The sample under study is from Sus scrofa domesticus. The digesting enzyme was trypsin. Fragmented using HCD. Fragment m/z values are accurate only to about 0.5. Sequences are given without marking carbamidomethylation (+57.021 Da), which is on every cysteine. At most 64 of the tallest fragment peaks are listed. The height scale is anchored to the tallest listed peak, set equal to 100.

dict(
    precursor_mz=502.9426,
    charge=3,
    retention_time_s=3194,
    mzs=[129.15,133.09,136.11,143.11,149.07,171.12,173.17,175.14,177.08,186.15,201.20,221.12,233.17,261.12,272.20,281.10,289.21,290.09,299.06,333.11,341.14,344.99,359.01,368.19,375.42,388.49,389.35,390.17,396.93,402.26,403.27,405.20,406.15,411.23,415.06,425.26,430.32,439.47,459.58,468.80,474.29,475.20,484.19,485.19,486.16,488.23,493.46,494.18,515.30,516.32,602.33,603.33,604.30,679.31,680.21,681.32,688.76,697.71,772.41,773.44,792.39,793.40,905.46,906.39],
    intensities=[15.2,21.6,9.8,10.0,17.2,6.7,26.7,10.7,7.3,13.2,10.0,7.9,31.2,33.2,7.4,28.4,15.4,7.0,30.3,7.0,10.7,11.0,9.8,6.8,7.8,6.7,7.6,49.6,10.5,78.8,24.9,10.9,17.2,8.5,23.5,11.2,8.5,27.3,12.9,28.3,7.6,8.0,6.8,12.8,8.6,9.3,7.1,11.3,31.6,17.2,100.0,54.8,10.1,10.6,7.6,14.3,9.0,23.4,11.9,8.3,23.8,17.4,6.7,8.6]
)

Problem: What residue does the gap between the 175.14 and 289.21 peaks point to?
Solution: Peak-to-peak difference 114.07; matches asparagine (N), residue mass 114.04.

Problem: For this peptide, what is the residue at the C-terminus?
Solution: The residue is arginine (R).

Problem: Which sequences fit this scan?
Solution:
1. LGKFCEGLSILNR (99%)

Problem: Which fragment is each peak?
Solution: y5 602.33, y3 402.26, y4 515.30, b3 299.06, y3 isotope 403.27, b7 792.39, y12(2+) 697.71, y2 289.21, y7 772.41, y1 175.14, b7(2+) 396.93, a2 143.11, y2-NH3 272.20, b6(2+) 368.19, b8 905.46, b2 171.12

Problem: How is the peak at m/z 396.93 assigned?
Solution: What appears at m/z 396.93 is b7(2+), namely the first 7 residues (LGKFCEG), charge 2+.

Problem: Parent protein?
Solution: Major seminal plasma glycoprotein PSP-I (P35495), residues 91 to 103; it is shared, with other genes numbering 3.

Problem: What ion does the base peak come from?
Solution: m/z 602.33 corresponds to y5, i.e. the last 5 residues (SILNR), charge 1+.

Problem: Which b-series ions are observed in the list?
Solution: b2, b3, b6, b7 and b8.